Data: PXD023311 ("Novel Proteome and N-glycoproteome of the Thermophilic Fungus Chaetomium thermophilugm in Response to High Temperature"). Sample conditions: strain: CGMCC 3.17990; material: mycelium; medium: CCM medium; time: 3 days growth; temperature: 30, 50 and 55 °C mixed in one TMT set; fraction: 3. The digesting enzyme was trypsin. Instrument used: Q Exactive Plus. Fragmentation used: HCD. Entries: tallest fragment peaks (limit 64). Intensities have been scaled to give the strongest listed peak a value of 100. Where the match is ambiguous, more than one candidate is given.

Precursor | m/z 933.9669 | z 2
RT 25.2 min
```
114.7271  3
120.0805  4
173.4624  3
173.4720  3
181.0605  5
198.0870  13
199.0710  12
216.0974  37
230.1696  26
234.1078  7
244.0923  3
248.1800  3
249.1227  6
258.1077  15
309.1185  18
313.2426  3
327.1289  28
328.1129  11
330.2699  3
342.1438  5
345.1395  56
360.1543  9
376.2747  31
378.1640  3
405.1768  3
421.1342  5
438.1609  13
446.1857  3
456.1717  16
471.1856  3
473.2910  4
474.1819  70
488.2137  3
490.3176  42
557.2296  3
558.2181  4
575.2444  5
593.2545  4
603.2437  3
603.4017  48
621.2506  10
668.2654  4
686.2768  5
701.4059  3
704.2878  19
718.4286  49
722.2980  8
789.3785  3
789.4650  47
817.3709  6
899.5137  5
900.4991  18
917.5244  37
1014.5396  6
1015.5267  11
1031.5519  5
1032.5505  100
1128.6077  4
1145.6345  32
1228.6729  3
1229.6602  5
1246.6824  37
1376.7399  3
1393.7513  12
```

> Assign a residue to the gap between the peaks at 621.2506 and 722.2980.
With a residue mass of 101.0477, threonine (T) matches the gap of 101.0474.

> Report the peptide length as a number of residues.
Length: 14 residues.

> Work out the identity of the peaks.
376.2747 y1+ +K(+229.16), 490.3176 y2+ +N, 603.4017 y3+ +L, 718.4286 y4+ +D, 789.4650 y5+ +A, 917.5244 y6+ +Q, 1032.5505 y7+ +D, 1145.6345 y8+ +I, 1246.6824 y9+ +T, 1393.7513 y10+ +F, 345.1395 b3+ +(+42.01)-SSQ, 474.1819 b4+ +E, 621.2506 b5+ +F, 722.2980 b6+ +T, 473.2910 y2-NH3+, 701.4059 y4-NH3+, 899.5137 y6-H2O+, 900.4991 y6-NH3+, 1014.5396 y7-H2O+, 1015.5267 y7-NH3+, 1128.6077 y8-NH3+, 1228.6729 y9-H2O+, 1229.6602 y9-NH3+, 199.0710 b2-H2O+, 327.1289 b3-H2O+, 328.1129 b3-NH3+, 456.1717 b4-H2O+, 603.2437 b5-H2O+, 704.2878 b6-H2O+, 817.3709 b7-H2O+, 446.1857 a4+, 593.2545 a5+, 198.0870 int. SQ-H2O, 216.0974 int. SQ, 244.0923 int. DQ, 249.1227 int. FT, 258.1077 int. QE, 360.1543 int. EFT-H2O, 378.1640 int. EFT, 405.1768 int. QEF, 120.0805 immonium F, 230.1696 intact tag

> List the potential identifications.
#1 (+42.01)-SSQEFTIDQADLNK(+229.16): firm, 99%